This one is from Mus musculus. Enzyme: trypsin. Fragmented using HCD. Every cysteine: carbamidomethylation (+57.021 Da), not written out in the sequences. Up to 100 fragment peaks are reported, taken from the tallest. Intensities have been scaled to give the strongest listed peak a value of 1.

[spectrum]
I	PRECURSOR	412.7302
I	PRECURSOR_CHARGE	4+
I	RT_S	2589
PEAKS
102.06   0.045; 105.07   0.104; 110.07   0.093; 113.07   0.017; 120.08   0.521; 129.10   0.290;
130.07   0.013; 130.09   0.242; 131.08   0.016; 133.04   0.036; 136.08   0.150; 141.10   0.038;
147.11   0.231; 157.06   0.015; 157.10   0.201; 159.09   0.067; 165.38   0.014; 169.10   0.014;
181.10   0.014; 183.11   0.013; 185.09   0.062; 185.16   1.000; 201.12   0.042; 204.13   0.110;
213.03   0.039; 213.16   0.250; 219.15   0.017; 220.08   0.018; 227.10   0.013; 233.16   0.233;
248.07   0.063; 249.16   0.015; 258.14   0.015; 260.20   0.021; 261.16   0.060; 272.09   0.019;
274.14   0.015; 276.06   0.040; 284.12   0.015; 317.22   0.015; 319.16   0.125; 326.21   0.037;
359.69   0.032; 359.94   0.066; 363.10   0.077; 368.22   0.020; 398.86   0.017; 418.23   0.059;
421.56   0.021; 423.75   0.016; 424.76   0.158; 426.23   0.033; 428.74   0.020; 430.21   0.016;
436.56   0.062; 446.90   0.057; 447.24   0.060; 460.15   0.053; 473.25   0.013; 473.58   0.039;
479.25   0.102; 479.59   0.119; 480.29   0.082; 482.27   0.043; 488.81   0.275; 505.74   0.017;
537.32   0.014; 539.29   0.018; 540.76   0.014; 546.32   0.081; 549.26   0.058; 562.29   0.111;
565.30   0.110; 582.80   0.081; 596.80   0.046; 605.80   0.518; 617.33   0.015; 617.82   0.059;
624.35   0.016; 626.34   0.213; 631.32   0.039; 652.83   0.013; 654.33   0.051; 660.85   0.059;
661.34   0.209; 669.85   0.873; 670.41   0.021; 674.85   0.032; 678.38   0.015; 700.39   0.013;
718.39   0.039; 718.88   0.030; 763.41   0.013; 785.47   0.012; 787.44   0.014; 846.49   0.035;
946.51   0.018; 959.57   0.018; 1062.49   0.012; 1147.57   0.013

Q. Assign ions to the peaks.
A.
mz,ion
147.11,y1 +K
260.20,y2 +L
317.22,y3 +G
488.81,y8(2+)
326.21,y8(3+)
546.32,y9(2+) +D
626.34,y10(2+) +C
669.85,y11(2+) +S
446.90,y11(3+)
479.25,y12(3+) +P
359.69,y12(4+)
213.16,b2 +VL
129.10,y1-H2O
130.09,y1-NH3
846.49,y7-NH3
423.75,y7-NH3(2+)
480.29,y8-NH3(2+)
537.32,y9-H2O(2+)
617.33,y10-H2O(2+)
617.82,y10-NH3(2+)
660.85,y11-H2O(2+)
661.34,y11-NH3(2+)
185.16,a2
157.10,int. PS-CO
185.09,int. PS
220.08,int. SC-CO
248.07,int. SC
276.06,int. CD
363.10,int. SCD
460.15,int. PSCD
133.04,C(cam) immonium
136.08,Y immonium
447.24,y11(3+) isotope
479.59,y12(3+) isotope

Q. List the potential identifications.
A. VLPSCDLARRYGLK
Confidence in the match: 99%